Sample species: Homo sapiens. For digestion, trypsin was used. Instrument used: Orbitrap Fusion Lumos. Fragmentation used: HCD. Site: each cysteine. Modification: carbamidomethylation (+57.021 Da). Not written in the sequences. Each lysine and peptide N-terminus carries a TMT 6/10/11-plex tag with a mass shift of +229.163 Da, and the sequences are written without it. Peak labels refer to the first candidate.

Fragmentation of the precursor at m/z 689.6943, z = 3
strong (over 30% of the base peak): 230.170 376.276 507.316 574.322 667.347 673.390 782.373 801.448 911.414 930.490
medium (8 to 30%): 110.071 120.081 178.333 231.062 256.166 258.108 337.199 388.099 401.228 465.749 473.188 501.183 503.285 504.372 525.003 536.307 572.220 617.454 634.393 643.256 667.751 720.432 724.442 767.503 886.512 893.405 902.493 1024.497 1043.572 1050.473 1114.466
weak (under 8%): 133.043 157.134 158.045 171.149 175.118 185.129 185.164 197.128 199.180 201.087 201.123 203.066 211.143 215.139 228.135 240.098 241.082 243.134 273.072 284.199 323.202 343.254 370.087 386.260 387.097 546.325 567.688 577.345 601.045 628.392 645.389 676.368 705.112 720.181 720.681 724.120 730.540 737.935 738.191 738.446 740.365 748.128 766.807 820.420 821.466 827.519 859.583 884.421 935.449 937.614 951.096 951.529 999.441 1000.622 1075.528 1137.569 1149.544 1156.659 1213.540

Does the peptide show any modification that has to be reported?
No, none.

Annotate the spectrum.
133.043 = imm C(cam) | 215.139 = internal EI-CO | 228.135 = internal VQ | 230.170 = whole tag | 240.098 = internal QE-H2O | 243.134 = internal EI | 258.108 = internal QE | 343.254 = b1 | 376.276 = y1 | 503.285 = b2 | 507.316 = y2 | 546.325 = a3 | 574.322 = b3 | 667.347 = y3 | 673.390 = b4 | 782.373 = y4 | 801.448 = b5 | 893.405 = y5-H2O | 902.493 = a6 | 911.414 = y5 | 930.490 = b6 | 1024.497 = y6 | 1043.572 = b7 | 1156.659 = b8

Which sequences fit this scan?
ICAVQEIIEDCMK
Estimated confidence: confident